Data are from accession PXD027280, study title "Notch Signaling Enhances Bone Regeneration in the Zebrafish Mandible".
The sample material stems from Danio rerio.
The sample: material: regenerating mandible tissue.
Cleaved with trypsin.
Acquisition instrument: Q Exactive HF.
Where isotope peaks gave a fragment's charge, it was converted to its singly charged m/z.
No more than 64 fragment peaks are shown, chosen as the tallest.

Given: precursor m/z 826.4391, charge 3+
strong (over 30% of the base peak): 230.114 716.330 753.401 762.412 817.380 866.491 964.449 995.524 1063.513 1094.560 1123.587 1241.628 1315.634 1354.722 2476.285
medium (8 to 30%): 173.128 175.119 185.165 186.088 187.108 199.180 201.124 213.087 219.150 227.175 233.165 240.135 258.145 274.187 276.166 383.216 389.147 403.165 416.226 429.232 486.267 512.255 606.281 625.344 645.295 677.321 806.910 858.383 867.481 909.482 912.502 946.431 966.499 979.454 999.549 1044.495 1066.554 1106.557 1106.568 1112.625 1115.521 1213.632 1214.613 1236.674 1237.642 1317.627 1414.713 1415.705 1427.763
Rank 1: RLSYLEFGQFLQELQLEHAR [99%]
Molecular formula: C113H173N31O32 | Calculated mass: 2476.2863 Da | Mass error: +3.7 ppm | Bonds covered: 13 of 19 | From protein: Calcium-binding mitochondrial carrier protein Aralar1 (slc25a12, Q6PFM3) | Location: 145-164 | Organism: Danio rerio | Precursor neutral mass: 2476.295 Da | Order not shown by the fragments: R1-E6, H18-A19
Matched peaks: 175.12 = y1; 383.22 = y3; 512.26 = y4; 625.34 = y5; 753.40 = y6; 762.41 = b6; 866.49 = y7; 909.48 = b7; 966.50 = b8; 995.52 = y8; 1094.56 = b9; 1106.56 = y9-NH3; 1123.59 = y9; 1213.63 = a10; 1236.67 = y10; 1241.63 = b10; 1354.72 = b11